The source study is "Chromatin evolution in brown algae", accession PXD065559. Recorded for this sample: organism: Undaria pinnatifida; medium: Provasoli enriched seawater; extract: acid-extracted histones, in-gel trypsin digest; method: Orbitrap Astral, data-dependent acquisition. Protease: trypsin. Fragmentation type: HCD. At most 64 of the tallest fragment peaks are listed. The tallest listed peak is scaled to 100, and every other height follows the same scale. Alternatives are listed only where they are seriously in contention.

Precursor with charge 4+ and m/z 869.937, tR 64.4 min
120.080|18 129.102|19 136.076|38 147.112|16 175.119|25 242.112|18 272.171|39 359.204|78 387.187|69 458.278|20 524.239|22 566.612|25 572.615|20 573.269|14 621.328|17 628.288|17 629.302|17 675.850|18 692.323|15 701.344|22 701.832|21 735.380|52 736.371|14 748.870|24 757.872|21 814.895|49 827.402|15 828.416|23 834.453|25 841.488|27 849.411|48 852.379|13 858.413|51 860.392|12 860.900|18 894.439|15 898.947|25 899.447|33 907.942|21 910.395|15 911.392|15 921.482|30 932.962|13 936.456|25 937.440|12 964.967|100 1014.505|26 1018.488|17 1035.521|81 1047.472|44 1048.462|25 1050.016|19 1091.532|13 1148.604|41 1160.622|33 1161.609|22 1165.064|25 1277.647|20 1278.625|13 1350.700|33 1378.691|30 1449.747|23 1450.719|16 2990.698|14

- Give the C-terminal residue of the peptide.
  R, that is, arginine.

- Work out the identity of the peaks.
  - y1+, 175.119
- y2+, 272.171
- y3+, 359.204
- y4+, 458.278
- y5+, 621.328
- y6+, 735.380
- y7+, 834.453
- y8+, 921.482
- y9+, 1035.521
- y10+, 1148.604
- y11+, 1277.647
- y12+, 1378.691
- y13+, 1449.747
- b9+, 1047.472
- b9++, 524.239
- b11++, 629.302
- b13++, 701.344
- b14++, 757.872
- b15++, 814.895
- b16++, 858.413
- b16+++, 572.615
- b17++, 907.942
- b18++, 936.456
- b19++, 964.967
- b20++, 1014.505
- b21++, 1050.016
- b23++, 1165.064
- b25++, 1278.625
- y9-NH3+, 1018.488
- b5-H2O+, 573.269
- b13-H2O++, 692.323
- b14-H2O++, 748.870
- b16-H2O++, 849.411
- b17-H2O++, 898.947
- b17-NH3++, 899.447
- b22-H2O++, 1091.532
- immonium Y, 136.076

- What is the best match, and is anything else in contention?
  RAAEYM(+15.99)THAPLGSLNSVGGVATEINSVNYVSPR
Est. probability: 0.98

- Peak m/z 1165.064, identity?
  The peak at m/z 1165.064 belongs to b23++, i.e. the first 23 residues (RAAEYMTHAPLGSLNSVGGVATE), charge 2+.

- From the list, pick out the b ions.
  b9, b11, b13, b14, b15, b16, b17, b18, b19, b20, b21, b23 and b25.